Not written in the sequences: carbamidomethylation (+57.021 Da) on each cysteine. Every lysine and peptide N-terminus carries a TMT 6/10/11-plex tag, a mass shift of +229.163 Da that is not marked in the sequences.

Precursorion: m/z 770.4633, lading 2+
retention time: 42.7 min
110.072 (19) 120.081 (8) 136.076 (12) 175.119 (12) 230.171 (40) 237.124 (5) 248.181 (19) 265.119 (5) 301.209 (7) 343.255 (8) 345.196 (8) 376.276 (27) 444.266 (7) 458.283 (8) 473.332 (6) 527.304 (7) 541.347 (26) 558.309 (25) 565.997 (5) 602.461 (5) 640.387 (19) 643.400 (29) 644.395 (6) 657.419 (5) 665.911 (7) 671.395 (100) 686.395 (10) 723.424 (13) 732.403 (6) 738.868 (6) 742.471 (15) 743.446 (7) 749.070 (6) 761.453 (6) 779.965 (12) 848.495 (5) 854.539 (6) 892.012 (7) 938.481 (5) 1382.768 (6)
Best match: IDLDHDLIK, almost certain
Modifications: only the fixed ones; Share of listed intensity explained: 24%; Backbone bonds with an ion: 5 of 8; Protein: E3 ubiquitin/ISG15 ligase TRIM25 (Trim25, Q6P7B3); Location: 326-334; Organism: Rattus norvegicus; Order not fixed by the main ion series: L3-D4, H5-D6
What each peak is: {"imm H": 110.072, "whole tag": 230.171, "b1": 343.255, "y1": 376.276, "b2": 458.283, "b4": 686.395, "parent-H2O 2+": 761.453, "y5": 854.539, "b6": 938.481}

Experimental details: The biological material was derived from Rattus norvegicus. Conditions of this sample: material: adenohypophysis; multiplexed conditions: negative control and GnRH (gonadorelin) treated. The protease here was trypsin. Fragmentation by HCD; spectra measured on Q Exactive HF.